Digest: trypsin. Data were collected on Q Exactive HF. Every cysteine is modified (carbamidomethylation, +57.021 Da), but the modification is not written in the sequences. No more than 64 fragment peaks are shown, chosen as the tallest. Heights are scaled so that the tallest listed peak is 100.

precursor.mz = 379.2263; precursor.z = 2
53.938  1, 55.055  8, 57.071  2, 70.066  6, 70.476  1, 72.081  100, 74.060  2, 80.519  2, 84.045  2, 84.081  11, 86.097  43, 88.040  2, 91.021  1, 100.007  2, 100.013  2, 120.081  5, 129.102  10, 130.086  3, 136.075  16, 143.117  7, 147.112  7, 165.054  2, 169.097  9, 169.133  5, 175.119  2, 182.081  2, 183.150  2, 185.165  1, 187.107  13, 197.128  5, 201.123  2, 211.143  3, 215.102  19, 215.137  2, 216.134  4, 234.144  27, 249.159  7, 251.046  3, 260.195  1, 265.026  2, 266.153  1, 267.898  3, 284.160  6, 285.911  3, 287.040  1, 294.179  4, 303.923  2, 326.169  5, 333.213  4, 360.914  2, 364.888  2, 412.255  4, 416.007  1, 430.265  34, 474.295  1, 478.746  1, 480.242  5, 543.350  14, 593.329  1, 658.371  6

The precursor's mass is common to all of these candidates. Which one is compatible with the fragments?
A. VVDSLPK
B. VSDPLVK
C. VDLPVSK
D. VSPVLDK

Option C, VDLPVSK. Matches among the b and y ions: 2 for A, 3 for B, 7 for C and 5 for D.

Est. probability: 99%
Explained peaks:
y1+: 147.112
y2+: 234.144
y3+: 333.213
y4+: 430.265
y5+: 543.350
y6+: 658.371
b2+: 215.102
y1-H2O+: 129.102
y1-NH3+: 130.086
y2-H2O+: 216.134
y4-H2O+: 412.255
b6-H2O+: 593.329
a2+: 187.107
internal PV-CO: 169.133
internal LP-CO: 183.150
internal PV: 197.128
internal LP: 211.143
internal PVS: 284.160
internal DLP: 326.169
P immonium: 70.066
V immonium: 72.081
K-NH3 immonium: 84.081
L/I immonium: 86.097
D immonium: 88.040